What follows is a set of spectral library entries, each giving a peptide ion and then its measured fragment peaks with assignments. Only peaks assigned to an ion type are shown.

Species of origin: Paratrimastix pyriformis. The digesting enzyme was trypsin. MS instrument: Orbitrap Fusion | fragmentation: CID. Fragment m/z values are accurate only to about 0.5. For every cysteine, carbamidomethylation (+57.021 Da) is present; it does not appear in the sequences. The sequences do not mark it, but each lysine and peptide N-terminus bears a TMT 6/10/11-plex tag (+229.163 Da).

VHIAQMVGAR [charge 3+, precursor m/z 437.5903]
175.17 4 y1
229.19 27 y2-17
290.30 45 b3(2+)
303.30 29 y3
325.81 60 b4(2+)
329.20 6 b1
331.33 12 y6(2+)
389.88 100 b5(2+)
402.24 35 y4
403.09 6 y4 13C
423.27 10 y8(2+)
431.84 41 prec-18(3+)
455.31 31 b6(2+)
466.35 75 b2
467.44 10 b2 13C
504.94 14 b7(2+)
533.31 49 y5 or b8(2+)
579.32 17 b3
650.35 16 b4
661.43 68 y6
732.39 30 y7
733.53 6 y7 13C
Est. probability: 0.99